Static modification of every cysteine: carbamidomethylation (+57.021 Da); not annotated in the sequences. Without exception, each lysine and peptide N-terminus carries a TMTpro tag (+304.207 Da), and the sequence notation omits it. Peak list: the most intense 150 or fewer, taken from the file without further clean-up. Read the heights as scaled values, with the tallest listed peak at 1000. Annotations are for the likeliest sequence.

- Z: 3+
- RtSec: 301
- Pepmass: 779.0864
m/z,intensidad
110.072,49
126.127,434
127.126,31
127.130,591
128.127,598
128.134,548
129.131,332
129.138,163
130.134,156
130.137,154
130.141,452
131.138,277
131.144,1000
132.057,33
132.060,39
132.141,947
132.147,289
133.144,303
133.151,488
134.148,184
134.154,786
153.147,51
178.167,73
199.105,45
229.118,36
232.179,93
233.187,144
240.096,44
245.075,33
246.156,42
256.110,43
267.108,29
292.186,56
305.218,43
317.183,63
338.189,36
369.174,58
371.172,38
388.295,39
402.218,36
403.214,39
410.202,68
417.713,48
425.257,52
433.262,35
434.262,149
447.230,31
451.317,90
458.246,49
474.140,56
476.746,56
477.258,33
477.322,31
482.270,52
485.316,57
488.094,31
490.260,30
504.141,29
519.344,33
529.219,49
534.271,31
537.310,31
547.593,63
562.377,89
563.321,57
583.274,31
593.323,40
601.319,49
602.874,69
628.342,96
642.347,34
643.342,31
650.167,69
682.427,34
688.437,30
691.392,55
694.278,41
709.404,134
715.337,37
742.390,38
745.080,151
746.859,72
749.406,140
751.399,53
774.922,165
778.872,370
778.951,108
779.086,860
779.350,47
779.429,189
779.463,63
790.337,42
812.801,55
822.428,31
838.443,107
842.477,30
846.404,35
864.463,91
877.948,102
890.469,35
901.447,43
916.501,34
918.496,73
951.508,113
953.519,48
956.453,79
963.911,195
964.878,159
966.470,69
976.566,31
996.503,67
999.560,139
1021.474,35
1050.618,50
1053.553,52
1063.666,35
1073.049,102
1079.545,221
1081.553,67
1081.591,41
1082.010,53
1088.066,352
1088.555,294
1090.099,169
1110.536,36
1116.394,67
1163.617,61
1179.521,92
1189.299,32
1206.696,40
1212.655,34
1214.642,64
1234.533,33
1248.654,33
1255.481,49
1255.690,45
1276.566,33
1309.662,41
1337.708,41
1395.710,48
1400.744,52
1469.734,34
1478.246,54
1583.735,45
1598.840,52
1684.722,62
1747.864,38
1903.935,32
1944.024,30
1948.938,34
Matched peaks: 131.144: tag reporter | 132.141: tag reporter | 779.086: precursor+++ | 134.154: tag reporter | 128.127: tag reporter | 127.130: tag reporter | 128.134: tag reporter | 133.151: tag reporter | 130.141: tag reporter | 126.127: tag reporter | 129.131: tag reporter | 133.144: tag reporter | 132.147: tag reporter | 131.138: tag reporter | 134.148: tag reporter | 129.138: tag reporter | 130.134: tag reporter | 130.137: tag reporter | 434.262: b1+ | 749.406: b7++ | 709.404: y3+ | 951.508: y10++ | 838.443: y4+ | 628.342: b5++ | 451.317: y1+ | 691.392: y3-H2O+ | 1255.690: b5+ | 127.126: tag reporter | 537.310: a2+
Sequences that fit:
- EMKEELEEEEK (confidence 90%)
Mods: only the fixed ones; Elemental formula: C82[13C]21H170N16[15N]6O35S; Calculated mass: 2334.2446 Da; Precursor error: -3.1 ppm; Bond coverage: 5 of 10; Observed mass: 2334.237 Da

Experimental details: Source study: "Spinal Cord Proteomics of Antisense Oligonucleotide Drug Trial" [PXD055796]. The sample was taken from Homo sapiens. Sample details: run type: fraction series; material: spinal cord tissue; extract: high-pH reversed-phase peptide fraction; fraction: 43. Digestion: trypsin. Instrument: Orbitrap Astral (fragmentation by HCD).